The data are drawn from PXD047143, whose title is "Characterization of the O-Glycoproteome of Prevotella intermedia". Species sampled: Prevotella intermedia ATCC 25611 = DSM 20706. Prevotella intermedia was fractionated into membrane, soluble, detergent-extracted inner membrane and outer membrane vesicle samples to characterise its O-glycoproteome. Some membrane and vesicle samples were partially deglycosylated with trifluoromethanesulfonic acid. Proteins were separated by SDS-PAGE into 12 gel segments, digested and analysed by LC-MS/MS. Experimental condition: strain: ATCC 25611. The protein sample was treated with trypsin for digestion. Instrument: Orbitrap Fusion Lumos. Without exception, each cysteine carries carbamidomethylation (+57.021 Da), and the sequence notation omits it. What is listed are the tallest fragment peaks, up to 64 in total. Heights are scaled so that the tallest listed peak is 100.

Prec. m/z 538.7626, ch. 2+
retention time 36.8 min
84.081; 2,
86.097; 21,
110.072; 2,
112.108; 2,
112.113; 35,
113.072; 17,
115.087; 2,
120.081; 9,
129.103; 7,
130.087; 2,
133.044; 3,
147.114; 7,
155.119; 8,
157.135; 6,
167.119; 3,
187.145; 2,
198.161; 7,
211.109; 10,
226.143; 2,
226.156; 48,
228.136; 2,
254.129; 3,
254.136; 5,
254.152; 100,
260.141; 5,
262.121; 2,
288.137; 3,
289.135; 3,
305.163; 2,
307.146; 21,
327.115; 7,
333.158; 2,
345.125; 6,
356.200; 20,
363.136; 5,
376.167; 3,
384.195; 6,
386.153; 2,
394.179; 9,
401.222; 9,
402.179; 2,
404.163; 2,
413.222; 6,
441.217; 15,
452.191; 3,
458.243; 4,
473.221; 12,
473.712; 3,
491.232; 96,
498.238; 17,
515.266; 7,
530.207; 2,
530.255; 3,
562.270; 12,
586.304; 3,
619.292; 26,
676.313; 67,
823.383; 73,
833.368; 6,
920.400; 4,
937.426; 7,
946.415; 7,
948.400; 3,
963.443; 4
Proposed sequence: (+26.02)-INFGGAPSCK [85%]
Mods: an acetaldehyde adduct on the N-terminus
Calculated mass: 1075.5121 Da
Share of listed intensity explained: 82%
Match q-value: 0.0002
Annotated peaks: 147.114 = y1 | 307.146 = y2 | 394.179 = y3 | 491.232 = y4 | 562.270 = y5 | 619.292 = y6 | 676.313 = y7 | 823.383 = y8 | 937.426 = y9 | 254.152 = b2 | 401.222 = b3 | 458.243 = b4 | 515.266 = b5 | 586.304 = b6 | 129.103 = y1-H2O | 130.087 = y1-NH3 | 289.135 = y2-H2O | 376.167 = y3-H2O | 473.221 = y4-H2O | 920.400 = y9-NH3 | 384.195 = b3-NH3 | 441.217 = b4-NH3 | 498.238 = b5-NH3 | 112.113 = a1 | 226.156 = a2 | 530.255 = parent-NH3++ | 262.121 = NF internal | 327.115 = PSC-H2O internal | 333.158 = FGGA internal | 345.125 = PSC internal | 84.081 = imm. K-NH3 | 86.097 = imm. L/I | 120.081 = imm. F | 133.044 = imm. C(cam)